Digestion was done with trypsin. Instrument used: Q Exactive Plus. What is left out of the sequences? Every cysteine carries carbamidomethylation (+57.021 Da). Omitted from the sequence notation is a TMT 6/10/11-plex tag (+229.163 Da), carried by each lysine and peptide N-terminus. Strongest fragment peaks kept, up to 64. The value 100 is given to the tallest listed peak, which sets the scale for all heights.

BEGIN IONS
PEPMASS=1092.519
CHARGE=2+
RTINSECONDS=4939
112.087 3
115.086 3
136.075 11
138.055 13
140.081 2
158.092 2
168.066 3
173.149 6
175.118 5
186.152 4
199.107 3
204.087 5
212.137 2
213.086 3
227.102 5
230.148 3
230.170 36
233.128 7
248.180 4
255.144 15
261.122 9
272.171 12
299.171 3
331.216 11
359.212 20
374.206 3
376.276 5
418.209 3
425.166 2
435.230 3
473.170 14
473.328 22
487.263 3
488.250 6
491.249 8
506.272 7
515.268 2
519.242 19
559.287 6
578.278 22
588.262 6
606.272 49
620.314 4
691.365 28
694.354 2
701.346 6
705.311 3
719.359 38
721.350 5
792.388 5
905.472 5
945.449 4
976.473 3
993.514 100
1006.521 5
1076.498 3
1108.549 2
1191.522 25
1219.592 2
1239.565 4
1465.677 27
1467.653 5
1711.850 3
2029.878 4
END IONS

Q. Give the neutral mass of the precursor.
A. 2183.023 Da, found by subtracting 1.00728 from the m/z and multiplying the difference by 2.

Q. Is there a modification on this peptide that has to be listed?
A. No reportable modification.

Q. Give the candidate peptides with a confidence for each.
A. ECSIPEMDPYLNAYPR (99%)

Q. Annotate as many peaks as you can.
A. {"112.087": "immonium R-NH3", "136.075": "immonium Y", "158.092": "y1-NH3+", "175.118": "y1+", "199.107": "internal PE-CO", "213.086": "internal DP", "227.102": "internal PE", "230.170": "intact tag", "233.128": "internal PY-CO", "255.144": "y2-NH3+", "261.122": "internal PY", "272.171": "y2+", "299.171": "internal LNA", "331.216": "a1+", "359.212": "b1+", "374.206": "internal PYL", "418.209": "y3-NH3+", "435.230": "y3+", "473.170": "internal PEMD", "488.250": "internal PYLN", "491.249": "a2+", "506.272": "y4+", "519.242": "b2+", "559.287": "internal PYLNA", "578.278": "a3+", "588.262": "b3-H2O+", "606.272": "b3+", "620.314": "y5+", "691.365": "a4+", "701.346": "b4-H2O+", "719.359": "b4+", "945.449": "b6+", "993.514": "y8+", "1076.498": "b7+", "1108.549": "y9+", "1191.522": "b8+", "1465.677": "y12+"}

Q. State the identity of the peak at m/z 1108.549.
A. m/z 1108.549 represents y9+, namely the last 9 residues (DPYLNAYPR), charge 1+.

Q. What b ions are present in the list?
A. b1, b2, b3, b4, b6, b7 and b8.

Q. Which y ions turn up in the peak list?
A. y1, y2, y3, y4, y5, y8, y9 and y12.